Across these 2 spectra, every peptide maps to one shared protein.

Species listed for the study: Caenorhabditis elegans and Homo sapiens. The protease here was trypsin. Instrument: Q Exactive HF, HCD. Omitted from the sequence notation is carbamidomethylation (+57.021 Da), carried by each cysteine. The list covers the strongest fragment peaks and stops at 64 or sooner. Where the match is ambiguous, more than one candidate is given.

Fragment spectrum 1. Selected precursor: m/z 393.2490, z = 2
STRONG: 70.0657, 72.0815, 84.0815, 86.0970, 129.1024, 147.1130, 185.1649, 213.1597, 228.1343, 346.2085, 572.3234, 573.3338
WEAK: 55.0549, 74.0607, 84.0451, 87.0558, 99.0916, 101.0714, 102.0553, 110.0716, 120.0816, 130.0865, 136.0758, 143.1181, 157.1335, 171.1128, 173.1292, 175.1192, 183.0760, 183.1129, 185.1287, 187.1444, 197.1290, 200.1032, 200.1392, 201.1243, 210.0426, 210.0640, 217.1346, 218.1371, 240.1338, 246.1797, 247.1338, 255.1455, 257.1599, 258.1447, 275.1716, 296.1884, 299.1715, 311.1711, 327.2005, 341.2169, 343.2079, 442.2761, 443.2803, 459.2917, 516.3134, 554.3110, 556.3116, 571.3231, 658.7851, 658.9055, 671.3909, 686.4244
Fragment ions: y1 at 147.1130, y2 at 275.1716, y3 at 346.2085, y4 at 459.2917, y5 at 573.3338, y6 at 686.4244, b2 at 213.1597, b3 at 327.2005, y1-H2O at 129.1024, y1-NH3 at 130.0865, y2-H2O at 257.1599, y2-NH3 at 258.1447, y5-NH3 at 556.3116, a2 at 185.1649, internal IA-CO at 157.1335, internal IA at 185.1287, internal AQ at 200.1032, internal LN-CO at 200.1392, internal LN at 228.1343, internal NIA at 299.1715, internal LNI at 341.2169, immonium V at 72.0815, immonium Q-NH3 at 84.0451, immonium K-NH3 at 84.0815, immonium L/I at 86.0970, immonium N at 87.0558, immonium Q at 101.0714
Putative peptide: VLNIAQK [99%]

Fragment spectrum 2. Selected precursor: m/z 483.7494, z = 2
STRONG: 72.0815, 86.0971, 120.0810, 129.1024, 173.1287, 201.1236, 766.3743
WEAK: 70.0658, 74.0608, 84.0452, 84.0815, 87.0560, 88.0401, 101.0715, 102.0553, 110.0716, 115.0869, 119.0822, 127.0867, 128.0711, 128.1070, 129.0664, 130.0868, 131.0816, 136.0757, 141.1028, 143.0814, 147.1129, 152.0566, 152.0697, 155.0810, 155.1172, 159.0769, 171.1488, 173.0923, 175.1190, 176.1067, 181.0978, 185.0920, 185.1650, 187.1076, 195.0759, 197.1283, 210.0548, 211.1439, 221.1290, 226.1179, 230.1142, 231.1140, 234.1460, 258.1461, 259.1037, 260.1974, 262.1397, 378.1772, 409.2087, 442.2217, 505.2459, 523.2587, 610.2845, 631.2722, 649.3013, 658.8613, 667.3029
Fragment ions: y1 at 147.1129, y2 at 262.1397, y3 at 409.2087, y5 at 610.2845, y6 at 667.3029, y7 at 766.3743, b2 at 201.1236, y1-H2O at 129.1024, y1-NH3 at 130.0868, y4-H2O at 505.2459, y6-H2O at 649.3013, a1 at 74.0608, a2 at 173.1287, internal GSN at 259.1037, immonium V at 72.0815, immonium K-NH3 at 84.0815, immonium N at 87.0560, immonium D at 88.0401, immonium F at 120.0810
Putative peptide: TVVGSNFDK [99%]

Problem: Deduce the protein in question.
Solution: Probable protein disulfide-isomerase A4 (C14B9.2, P34329, Caenorhabditis elegans).

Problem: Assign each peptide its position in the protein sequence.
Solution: VLNIAQK (407-413), TVVGSNFDK (503-511).

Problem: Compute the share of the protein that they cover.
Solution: 16/618 residues (3%).